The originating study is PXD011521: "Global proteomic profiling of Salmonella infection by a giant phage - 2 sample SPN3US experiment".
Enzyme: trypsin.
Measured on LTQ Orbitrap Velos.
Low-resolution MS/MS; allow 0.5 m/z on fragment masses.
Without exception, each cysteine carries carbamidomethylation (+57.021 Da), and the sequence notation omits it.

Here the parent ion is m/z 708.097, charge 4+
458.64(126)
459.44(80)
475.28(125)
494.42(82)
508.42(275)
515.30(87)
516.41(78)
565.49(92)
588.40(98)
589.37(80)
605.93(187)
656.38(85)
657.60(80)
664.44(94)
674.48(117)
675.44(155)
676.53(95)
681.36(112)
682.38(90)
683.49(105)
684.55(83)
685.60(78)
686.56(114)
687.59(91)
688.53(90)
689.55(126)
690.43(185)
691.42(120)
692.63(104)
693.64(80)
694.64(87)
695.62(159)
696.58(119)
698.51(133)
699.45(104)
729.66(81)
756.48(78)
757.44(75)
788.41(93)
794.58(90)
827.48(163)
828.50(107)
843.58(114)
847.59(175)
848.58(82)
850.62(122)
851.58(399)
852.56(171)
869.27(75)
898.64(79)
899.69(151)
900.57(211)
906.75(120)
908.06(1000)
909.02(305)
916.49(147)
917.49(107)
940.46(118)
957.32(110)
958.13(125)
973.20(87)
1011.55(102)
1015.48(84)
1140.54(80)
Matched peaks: y15(2+) (851.58), y16(2+) +I (908.06), b7 (674.48), b8 +N (788.41), b10 +QV (1015.48), b13(2+) +IDQ (686.56), y9-H2O (1011.55), y10-NH3 (1140.54), y8 or b9 (916.49)
Rank 1: LGAM[Oxidation]ATINQVIDQETAQLVAEEM[Oxidation]GHK
Match confidence: fairly confident
Calculated monoisotopic mass: 2828.3684 Da
Explained intensity: 25%
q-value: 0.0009
Precursor neutral mass: 2828.359 Da